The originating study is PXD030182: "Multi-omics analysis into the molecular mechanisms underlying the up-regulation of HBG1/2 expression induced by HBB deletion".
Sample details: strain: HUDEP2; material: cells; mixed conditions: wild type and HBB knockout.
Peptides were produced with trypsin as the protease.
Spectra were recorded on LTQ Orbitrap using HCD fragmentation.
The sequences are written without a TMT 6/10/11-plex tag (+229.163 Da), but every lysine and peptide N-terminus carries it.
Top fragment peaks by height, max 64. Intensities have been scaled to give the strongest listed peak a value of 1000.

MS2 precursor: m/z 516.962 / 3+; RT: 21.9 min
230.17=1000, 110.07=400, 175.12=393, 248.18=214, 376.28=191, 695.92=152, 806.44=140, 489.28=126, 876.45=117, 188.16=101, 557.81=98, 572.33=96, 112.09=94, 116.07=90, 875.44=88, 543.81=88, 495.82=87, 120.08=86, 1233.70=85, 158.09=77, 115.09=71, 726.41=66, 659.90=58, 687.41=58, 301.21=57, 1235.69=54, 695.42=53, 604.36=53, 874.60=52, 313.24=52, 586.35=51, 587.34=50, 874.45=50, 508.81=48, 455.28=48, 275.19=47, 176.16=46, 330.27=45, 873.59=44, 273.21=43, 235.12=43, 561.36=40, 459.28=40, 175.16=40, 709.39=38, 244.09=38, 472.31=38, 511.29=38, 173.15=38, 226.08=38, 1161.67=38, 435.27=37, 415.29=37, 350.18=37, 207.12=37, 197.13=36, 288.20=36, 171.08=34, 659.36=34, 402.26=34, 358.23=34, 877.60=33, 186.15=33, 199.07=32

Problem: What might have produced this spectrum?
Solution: ATGQRPHHFLR [99%]

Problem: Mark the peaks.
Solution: imm. H (110.07), imm. R-NH3 (112.09), imm. F (120.08), y1-NH3 (158.09), y1 (175.12), intact tag (230.17), a1 (273.21), y2 (288.20), b1 (301.21), b2 (402.26), y3 (435.27), b3 (459.28), b7²⁺ (489.28), prec-NH3³⁺ (511.29), b8²⁺ (557.81), y4 (572.33), b4 (587.34), y5 (709.39), b5-NH3 (726.41), y6 (806.44)

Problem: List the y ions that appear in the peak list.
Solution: y1, y2, y3, y4, y5 and y6.

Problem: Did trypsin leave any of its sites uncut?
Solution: It has none.